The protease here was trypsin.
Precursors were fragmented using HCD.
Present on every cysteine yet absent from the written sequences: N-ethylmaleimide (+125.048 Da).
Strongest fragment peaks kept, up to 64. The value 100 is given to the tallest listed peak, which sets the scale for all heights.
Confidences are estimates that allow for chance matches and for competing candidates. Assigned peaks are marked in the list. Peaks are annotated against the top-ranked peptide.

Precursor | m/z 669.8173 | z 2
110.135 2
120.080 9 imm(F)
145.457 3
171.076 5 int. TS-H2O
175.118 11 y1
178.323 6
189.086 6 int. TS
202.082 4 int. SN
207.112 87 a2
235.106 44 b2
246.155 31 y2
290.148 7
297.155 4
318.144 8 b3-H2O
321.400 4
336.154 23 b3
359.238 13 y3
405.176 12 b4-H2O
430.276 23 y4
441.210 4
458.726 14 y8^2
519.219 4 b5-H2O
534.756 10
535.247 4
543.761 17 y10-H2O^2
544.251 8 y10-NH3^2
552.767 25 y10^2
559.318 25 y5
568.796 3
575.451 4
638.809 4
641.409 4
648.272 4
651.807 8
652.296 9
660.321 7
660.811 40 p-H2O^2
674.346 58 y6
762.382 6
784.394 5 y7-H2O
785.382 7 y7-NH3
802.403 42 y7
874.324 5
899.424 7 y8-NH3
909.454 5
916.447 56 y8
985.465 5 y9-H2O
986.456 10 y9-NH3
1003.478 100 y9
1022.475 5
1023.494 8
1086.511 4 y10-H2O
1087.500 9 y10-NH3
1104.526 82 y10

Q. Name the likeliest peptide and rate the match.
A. SFTSNQDEAIAR [firm]

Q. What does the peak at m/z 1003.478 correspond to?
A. At m/z 1003.478 the ion is y9, which denotes the last 9 residues (SNQDEAIAR), charge 1+.

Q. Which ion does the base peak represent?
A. mz=1003.478; ion=y9; description=the last 9 residues (SNQDEAIAR), charge 1+